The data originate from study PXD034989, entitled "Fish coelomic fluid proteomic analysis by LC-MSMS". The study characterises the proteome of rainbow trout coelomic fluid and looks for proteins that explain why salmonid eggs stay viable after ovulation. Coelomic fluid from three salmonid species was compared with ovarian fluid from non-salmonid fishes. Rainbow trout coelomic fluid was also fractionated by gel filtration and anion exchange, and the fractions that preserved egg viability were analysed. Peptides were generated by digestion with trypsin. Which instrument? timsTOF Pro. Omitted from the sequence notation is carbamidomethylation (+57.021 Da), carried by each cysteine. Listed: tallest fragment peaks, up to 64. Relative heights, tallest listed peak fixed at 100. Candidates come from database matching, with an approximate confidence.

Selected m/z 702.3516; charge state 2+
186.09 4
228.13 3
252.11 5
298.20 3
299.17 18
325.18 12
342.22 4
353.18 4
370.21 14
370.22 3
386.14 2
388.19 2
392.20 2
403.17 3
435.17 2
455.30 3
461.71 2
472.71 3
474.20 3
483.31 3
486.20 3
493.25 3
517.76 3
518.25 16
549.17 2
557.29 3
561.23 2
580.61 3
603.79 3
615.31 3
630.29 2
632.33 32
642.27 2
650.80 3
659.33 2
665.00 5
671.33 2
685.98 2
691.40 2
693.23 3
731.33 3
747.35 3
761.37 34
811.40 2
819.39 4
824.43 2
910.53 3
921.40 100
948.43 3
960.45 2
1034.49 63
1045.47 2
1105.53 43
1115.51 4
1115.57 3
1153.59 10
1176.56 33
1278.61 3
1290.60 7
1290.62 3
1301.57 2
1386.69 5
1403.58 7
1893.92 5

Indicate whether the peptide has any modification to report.
None to report.

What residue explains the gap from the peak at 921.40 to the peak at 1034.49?
For a gap of 113.09, the match is leucine or isoleucine (L/I), with residue mass 113.08.

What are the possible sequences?
LNAAICEINTER
Probability correct: 99%

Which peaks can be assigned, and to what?
- 921.40: y7
- 1034.49: y8
- 1105.53: y9
- 761.37: y6
- 1176.56: y10
- 632.33: y5
- 299.17: b3
- 370.21: b4
- 353.18: b4-17
- 186.09: NA internal
- 1290.62: y11
- 403.17: ICE internal
- 228.13: b2
- 615.31: y5-17
- 517.76: y8^2+
- 388.19: y3-17